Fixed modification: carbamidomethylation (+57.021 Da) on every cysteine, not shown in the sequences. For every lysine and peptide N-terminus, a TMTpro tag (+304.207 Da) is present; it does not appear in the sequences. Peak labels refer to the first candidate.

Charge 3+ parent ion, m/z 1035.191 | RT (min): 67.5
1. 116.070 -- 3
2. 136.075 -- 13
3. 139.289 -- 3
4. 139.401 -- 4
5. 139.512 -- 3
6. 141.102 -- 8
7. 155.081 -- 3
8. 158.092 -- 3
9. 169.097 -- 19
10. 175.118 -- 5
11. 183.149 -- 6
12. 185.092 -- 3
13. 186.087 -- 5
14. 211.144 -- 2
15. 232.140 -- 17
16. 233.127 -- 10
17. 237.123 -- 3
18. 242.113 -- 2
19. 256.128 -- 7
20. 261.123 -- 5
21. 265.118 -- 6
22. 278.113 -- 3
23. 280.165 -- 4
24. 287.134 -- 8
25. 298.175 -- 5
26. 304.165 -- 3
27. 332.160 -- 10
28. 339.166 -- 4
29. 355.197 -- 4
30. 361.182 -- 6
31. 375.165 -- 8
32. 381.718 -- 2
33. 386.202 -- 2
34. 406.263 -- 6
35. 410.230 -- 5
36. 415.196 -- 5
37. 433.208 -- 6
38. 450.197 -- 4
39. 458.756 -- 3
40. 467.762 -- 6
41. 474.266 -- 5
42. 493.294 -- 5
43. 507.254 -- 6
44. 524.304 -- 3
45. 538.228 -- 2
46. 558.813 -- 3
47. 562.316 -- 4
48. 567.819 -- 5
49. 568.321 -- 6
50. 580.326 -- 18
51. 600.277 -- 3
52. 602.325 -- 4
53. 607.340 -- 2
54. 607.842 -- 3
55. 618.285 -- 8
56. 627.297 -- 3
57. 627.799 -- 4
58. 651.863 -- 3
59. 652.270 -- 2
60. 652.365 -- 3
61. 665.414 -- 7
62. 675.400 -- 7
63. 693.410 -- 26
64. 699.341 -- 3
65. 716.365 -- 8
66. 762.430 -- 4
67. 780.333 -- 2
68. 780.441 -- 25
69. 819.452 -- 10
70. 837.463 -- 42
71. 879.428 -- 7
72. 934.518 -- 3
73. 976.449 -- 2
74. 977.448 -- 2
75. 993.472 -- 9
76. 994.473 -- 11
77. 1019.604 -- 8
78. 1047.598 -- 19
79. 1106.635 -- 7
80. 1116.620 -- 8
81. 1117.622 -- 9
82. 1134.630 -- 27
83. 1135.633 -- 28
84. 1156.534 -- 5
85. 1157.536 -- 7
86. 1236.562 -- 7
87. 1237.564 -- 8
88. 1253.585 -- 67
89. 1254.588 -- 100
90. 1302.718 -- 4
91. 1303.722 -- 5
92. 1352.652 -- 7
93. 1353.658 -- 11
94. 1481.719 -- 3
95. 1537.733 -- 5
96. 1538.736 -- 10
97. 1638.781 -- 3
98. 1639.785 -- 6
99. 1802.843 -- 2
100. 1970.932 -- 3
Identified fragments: 136.075 [immonium Y], 141.102 [int. PA-CO], 155.081 [int. GP], 158.092 [y1-NH3], 169.097 [int. PA], 175.118 [y1], 183.149 [int. PL-CO], 185.092 [int. SP], 186.087 [int. GQ], 211.144 [int. PL], 232.140 [y2], 233.127 [int. PY-CO], 237.123 [int. YT-CO], 242.113 [int. SGP], 256.128 [int. SPA], 261.123 [int. PY], 265.118 [int. YT], 278.113 [int. YN], 280.165 [int. PLS-H2O], 287.134 [int. TGQ], 298.175 [int. PLS], 332.160 [int. PAY], 355.197 [int. ISGP], 361.182 [y3], 375.165 [int. PYN], 386.202 [int. TGQV], 406.263 [b1], 433.208 [int. PAYT], 450.197 [int. YTGQ], 474.266 [y4], 493.294 [b2], 538.228 [int. PYNY], 562.316 [b3-H2O], 580.326 [b3], 602.325 [y5], 618.285 [int. PAYTGQ], 627.297 [y10++], 627.799 [y10++ 13C], 652.270 [int. PYNYN], 665.414 [a4], 675.400 [b4-H2O], 693.410 [b4], 699.341 [y6-NH3], 716.365 [y6], 762.430 [b5-H2O], 780.333 [int. PYNYNQ], 780.441 [b5], 819.452 [b6-H2O], 837.463 [b6], 879.428 [y7], 934.518 [b7], 976.449 [y8-NH3], 977.448 [y8-NH3 13C], 993.472 [y8], 994.473 [y8 13C], 1019.604 [a8], 1047.598 [b8], 1106.635 [a9], 1116.620 [b9-H2O], 1117.622 [b9-H2O 13C], 1134.630 [b9], 1135.633 [b9 13C], 1156.534 [y9], 1157.536 [y9 13C], 1236.562 [y10-NH3], 1237.564 [y10-NH3 13C], 1253.585 [y10], 1254.588 [y10 13C], 1302.718 [b11], 1303.722 [b11 13C], 1352.652 [y11], 1537.733 [y13], 1638.781 [y14]
Sequence: TSSISGPLSPAYTGQVPYNYNQLEGR
Conf.: 99%
Modified residues: only the fixed ones
Chemical formula: C131[13C]7H212N34[15N]2O45
Calculated monoisotopic mass: 3102.5583 Da
Matched intensity: 87%
Backbone bonds with an ion: 23 of 25
Organism: Homo sapiens
Precursor neutral mass: 3102.551 Da

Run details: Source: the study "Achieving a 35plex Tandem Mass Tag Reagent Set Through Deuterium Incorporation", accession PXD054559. Organism: Homo sapiens. Experimental condition: material: cells. Proteins were subjected to digestion with trypsin. Acquired with HCD fragmentation.